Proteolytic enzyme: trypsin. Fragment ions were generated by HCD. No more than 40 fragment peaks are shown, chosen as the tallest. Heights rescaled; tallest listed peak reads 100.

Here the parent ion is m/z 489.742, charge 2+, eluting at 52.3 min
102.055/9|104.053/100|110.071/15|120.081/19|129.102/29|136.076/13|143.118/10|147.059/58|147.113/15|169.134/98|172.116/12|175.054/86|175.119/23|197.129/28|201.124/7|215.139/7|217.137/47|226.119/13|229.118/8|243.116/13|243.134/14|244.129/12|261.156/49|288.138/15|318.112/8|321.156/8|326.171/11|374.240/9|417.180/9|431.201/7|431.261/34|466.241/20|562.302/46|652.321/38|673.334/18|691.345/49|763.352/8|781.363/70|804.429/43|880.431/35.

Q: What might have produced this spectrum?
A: (carb)-MLEMGLNK
Chance of being right: 90%

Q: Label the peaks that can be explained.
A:
ion	m/z
imm(E)	102.055
imm(M)	104.053
y1-18	129.102
a1	147.059
y1	147.113
b1	175.054
int. LE-28	215.139
int. LE	243.134
y2-17	244.129
y2	261.156
b2	288.138
int. EMG	318.112
y3	374.240
b3	417.180
y4	431.261
y5	562.302
y6-18	673.334
y6	691.345
y7	804.429

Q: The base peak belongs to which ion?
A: The peak at m/z 104.053 is assigned to imm(M), which represents the immonium ion of methionine.

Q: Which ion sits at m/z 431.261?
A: mz=431.261; ion=y4; description=the last 4 residues (GLNK), charge 1+